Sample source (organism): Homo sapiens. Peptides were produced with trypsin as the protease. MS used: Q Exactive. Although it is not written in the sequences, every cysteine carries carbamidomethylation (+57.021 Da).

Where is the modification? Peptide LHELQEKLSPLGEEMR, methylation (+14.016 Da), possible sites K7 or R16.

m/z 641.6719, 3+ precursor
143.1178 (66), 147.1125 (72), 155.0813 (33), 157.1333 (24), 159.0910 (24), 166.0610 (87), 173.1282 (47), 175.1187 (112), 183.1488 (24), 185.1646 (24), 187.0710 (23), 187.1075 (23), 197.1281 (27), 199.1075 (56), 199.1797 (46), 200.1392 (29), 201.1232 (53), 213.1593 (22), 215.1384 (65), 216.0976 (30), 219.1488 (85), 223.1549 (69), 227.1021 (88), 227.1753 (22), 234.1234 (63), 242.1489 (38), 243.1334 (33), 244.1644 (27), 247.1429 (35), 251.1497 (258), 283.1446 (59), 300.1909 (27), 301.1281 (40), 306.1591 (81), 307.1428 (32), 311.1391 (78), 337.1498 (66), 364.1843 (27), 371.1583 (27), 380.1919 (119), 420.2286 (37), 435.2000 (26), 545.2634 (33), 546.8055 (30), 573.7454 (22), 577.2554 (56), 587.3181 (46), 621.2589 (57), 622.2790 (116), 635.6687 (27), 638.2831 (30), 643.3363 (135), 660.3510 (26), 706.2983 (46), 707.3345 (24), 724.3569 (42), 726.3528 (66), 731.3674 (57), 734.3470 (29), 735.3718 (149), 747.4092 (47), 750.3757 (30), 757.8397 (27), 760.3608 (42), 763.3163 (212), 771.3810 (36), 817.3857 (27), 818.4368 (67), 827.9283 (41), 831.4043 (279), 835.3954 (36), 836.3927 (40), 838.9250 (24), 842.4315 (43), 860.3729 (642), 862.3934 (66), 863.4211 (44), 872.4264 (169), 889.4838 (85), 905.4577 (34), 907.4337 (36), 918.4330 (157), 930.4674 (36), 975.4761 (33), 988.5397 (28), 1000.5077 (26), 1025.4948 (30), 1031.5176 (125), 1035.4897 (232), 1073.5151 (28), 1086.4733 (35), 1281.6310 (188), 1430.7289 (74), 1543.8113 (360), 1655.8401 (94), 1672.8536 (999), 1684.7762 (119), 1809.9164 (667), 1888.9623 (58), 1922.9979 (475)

The modification is on K7: LHELQEK[Methyl]LSPLGEEMR. The observation of y7 at 831.4043, y8 at 918.4330 and y9 at 1031.5176 is consistent with K7 and inconsistent with R16.

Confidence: 0.90
Explained peaks: [(173.1282, "internal LS-CO"), (175.1187, "y1"), (187.0710, "internal GE"), (201.1232, "internal LS"), (215.1384, "internal EL-CO"), (223.1549, "a2"), (242.1489, "internal LQ"), (243.1334, "internal EL"), (247.1429, "b4(2+)"), (251.1497, "b2"), (306.1591, "y2"), (311.1391, "y5(2+)"), (380.1919, "b3"), (435.2000, "y3"), (546.8055, "b9(2+)"), (587.3181, "y10(2+)"), (621.2589, "y5"), (635.6687, "parent-H2O(3+)"), (734.3470, "y6"), (750.3757, "b6"), (827.9283, "y14-H2O(2+)"), (831.4043, "y7"), (905.4577, "y15(2+)"), (918.4330, "y8"), (988.5397, "b8-NH3"), (1031.5176, "y9"), (1430.7289, "y12"), (1543.8113, "y13"), (1655.8401, "y14-NH3"), (1672.8536, "y14"), (1809.9164, "y15"), (1922.9979, "parent")]